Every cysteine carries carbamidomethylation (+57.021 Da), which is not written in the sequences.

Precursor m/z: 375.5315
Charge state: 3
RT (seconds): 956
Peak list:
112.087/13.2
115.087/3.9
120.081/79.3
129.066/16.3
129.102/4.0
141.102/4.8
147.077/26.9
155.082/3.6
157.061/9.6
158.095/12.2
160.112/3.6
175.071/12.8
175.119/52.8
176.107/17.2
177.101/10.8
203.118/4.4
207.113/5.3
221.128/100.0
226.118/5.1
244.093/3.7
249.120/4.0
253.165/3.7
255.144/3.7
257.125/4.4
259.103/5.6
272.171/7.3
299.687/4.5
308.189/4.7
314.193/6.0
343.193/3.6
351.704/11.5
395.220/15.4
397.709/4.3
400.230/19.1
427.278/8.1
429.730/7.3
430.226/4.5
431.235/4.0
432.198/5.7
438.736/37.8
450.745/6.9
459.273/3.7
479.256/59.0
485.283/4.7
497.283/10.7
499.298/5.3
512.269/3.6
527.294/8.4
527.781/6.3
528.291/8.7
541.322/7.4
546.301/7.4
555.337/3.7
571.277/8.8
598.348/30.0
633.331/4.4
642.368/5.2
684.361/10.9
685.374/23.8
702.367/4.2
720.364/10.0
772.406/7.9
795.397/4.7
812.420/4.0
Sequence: TFSSSGNLRR
Assignment confidence: almost certain
Precursor mass error: -0.7 ppm; Neutral mass: 1123.573 Da; Order not shown by the fragments: G6-R9
Fragment ions: 175.119 (y_1), 308.189 (y_5 2+), 351.704 (y_6 2+), 395.220 (y_7 2+), 438.736 (y_8 2+), 512.269 (y_9 2+), 249.120 (b_2), 314.193 (y_2-NH3), 427.278 (y_3-NH3), 541.322 (y_4-NH3), 598.348 (y_5-NH3), 685.374 (y_6-NH3), 343.193 (y_6-NH3 2+), 772.406 (y_7-NH3), 429.730 (y_8-H2O 2+), 430.226 (y_8-NH3 2+), 221.128 (a_2), 147.077 (int(SS-CO)), 157.061 (int(SS-H2O)), 175.071 (int(SS)), 259.103 (int(SGN)), 112.087 (imm(R-NH3)), 120.081 (imm(F))

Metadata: Conditions of this sample: run type: standard. The technique used to fragment the peptides was HCD. These are synthetic peptides, not a digest.